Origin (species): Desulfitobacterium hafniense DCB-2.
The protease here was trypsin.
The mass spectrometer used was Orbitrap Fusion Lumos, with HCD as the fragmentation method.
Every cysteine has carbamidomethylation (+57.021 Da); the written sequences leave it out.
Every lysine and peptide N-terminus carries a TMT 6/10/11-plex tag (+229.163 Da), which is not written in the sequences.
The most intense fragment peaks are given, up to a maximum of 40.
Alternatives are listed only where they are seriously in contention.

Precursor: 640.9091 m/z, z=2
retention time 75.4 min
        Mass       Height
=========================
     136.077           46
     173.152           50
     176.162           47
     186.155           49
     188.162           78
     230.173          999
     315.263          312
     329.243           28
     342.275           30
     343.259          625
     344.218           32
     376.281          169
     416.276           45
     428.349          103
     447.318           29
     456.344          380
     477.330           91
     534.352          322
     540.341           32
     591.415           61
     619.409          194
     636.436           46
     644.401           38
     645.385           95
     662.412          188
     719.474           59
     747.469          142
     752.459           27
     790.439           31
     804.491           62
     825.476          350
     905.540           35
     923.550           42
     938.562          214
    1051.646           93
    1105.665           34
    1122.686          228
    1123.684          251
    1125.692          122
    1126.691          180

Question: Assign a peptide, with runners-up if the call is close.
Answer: LIYQGTK, probability 0.99

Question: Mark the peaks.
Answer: 136.077 (imm Y) | 230.173 (intact tag) | 315.263 (a1) | 343.259 (b1) | 376.281 (y1) | 428.349 (a2) | 456.344 (b2) | 477.330 (y2) | 534.352 (y3) | 591.415 (a3) | 619.409 (b3) | 644.401 (y4-H2O) | 645.385 (y4-NH3) | 662.412 (y4) | 719.474 (a4) | 747.469 (b4) | 804.491 (b5) | 825.476 (y5) | 905.540 (b6) | 938.562 (y6)

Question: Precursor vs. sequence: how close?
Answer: m/z (calc) = 640.9026; error = +10.2 ppm.

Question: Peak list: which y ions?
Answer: y1, y2, y3, y4, y5 and y6.